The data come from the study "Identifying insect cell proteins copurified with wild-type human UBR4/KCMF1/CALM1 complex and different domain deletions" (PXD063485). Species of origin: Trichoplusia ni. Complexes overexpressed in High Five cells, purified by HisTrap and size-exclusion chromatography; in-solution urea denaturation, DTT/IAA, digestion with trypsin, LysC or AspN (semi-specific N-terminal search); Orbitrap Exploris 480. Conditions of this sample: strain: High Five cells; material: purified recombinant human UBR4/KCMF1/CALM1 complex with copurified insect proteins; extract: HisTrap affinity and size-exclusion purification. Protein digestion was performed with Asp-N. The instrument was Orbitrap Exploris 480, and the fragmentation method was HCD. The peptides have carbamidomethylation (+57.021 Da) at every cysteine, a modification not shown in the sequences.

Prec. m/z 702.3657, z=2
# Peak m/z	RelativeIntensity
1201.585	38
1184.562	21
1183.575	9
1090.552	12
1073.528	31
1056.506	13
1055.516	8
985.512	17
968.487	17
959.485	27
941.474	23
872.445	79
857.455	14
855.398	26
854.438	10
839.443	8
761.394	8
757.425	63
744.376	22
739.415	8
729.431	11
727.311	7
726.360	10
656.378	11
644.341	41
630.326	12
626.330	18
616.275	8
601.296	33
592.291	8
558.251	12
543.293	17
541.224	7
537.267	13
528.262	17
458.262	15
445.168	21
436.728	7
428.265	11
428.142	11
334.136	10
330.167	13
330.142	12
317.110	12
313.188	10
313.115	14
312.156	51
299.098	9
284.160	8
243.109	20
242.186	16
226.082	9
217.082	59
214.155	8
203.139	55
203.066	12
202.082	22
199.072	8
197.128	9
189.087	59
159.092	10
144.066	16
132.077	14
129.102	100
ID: DTIKWLDSNQLA
Estimated probability: 99%
Alternatives: none
Modified residues: none; Theoretical neutral mass: 1402.7092 Da; Precursor mass error: +5.4 ppm; Backbone bonds with an ion: 9 of 11; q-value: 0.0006; Neutral mass: 1402.717 Da; Order not fixed by the main ion series: D1-T2, L11-A12
Ions assigned: {"159.092": "imm W", "189.087": "a(2)", "199.072": "b(2)-H2O", "202.082": "int. SN", "203.066": "int. DS", "203.139": "y(2)", "217.082": "b(2)", "242.186": "int. IK", "243.109": "int. NQ", "299.098": "int. DSN-H2O", "312.156": "b(3)-H2O", "313.188": "y(3)-H2O", "317.110": "int. DSN", "330.142": "int. SNQ", "330.167": "b(3)", "428.265": "int. IKW", "436.728": "b(7)++", "445.168": "int. DSNQ", "458.262": "b(4)", "528.262": "b(9)-H2O++", "537.267": "b(9)++", "543.293": "int. KWLD", "592.291": "b(10)-H2O++", "601.296": "b(10)++", "626.330": "b(5)-H2O", "644.341": "b(5)", "729.431": "a(6)", "739.415": "b(6)-H2O", "757.425": "b(6)", "854.438": "b(7)-H2O", "872.445": "b(7)", "941.474": "b(8)-H2O", "959.485": "b(8)", "1055.516": "b(9)-H2O", "1056.506": "b(9)-NH3", "1073.528": "b(9)", "1183.575": "b(10)-H2O", "1184.562": "b(10)-NH3", "1201.585": "b(10)"}